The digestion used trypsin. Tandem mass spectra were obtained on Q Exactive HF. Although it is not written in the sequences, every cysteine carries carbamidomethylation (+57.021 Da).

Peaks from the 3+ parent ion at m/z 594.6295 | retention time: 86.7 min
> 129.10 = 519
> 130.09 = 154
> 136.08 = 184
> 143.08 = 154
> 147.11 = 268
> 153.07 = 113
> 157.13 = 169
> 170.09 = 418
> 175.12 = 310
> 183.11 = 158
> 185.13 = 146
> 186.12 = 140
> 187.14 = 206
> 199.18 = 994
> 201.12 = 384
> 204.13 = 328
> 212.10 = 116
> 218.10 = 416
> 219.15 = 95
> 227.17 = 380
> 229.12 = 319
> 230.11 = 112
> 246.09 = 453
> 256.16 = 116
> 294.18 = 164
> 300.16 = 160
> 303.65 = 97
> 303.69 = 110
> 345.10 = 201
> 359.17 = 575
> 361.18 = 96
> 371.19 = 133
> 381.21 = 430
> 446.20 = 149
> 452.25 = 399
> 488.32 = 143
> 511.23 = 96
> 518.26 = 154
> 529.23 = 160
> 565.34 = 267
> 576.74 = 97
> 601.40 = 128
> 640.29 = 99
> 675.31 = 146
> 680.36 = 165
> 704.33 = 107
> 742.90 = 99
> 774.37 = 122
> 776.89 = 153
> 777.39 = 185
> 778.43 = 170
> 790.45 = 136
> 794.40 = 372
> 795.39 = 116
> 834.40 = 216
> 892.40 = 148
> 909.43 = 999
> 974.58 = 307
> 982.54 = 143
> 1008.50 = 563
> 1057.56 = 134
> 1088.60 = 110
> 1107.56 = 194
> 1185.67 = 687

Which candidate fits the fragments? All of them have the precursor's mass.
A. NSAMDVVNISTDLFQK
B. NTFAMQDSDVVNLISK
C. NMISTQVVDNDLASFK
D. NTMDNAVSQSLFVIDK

It's C: NMISTQVVDNDLASFK.

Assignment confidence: very high
Interpreted peaks: {"y(1)-H2O": 129.10, "y(1)-NH3": 130.09, "y(1)": 147.11, "a(2)": 218.10, "b(2)": 246.09, "y(2)": 294.18, "int(DLA)": 300.16, "int(DND)": 345.10, "b(3)": 359.17, "y(3)": 381.21, "b(4)": 446.20, "y(4)": 452.25, "y(5)": 565.34, "b(6)": 675.31, "y(6)": 680.36, "b(7)": 774.37, "y(7)": 794.40, "y(8)-NH3": 892.40, "y(8)": 909.43, "y(9)": 1008.50, "y(10)": 1107.56}